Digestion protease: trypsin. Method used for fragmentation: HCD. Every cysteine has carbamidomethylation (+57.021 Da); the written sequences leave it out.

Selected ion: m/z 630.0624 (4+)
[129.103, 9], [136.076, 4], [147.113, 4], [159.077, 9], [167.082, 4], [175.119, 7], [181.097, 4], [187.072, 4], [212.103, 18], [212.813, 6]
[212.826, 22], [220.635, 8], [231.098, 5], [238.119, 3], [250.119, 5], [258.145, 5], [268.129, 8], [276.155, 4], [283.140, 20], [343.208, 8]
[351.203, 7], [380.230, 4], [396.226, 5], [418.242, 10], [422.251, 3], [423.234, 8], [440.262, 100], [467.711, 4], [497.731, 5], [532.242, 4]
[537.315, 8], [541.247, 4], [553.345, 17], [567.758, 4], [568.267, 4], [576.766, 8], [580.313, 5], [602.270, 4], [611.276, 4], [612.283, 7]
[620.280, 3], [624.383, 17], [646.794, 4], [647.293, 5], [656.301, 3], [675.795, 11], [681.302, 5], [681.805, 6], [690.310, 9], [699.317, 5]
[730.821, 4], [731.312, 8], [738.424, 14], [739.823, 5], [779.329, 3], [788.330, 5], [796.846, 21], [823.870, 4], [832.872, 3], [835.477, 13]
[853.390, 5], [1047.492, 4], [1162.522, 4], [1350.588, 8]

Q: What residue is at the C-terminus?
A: That is arginine (R).

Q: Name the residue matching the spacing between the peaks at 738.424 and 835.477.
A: The step is 97.053; proline (P) has residue mass 97.053 and matches it.

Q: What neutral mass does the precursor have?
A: The calculation (m/z − 1.00728) × 4 returns 2516.220 Da.

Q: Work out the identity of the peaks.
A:
175.119 y1
343.208 y3
440.262 y4
220.635 y4++
553.345 y5
624.383 y6
738.424 y7
835.477 y8
418.242 y8++
159.077 b2
467.711 b9++
541.247 b10++
576.766 b11++
612.283 b12++
699.317 b14++
422.251 y4-H2O
423.234 y4-NH3
238.119 b3-H2O
532.242 b10-H2O++
567.758 b11-H2O++
646.794 b13-H2O++
690.310 b14-H2O++
832.872 b17-H2O++
212.103 internal PN
283.140 internal PNA
396.226 internal PNAL
136.076 immonium Y
647.293 b13-H2O++ 13C

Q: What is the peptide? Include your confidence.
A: ASPGHSPHYFAASSPTSPNALPPAR [99%]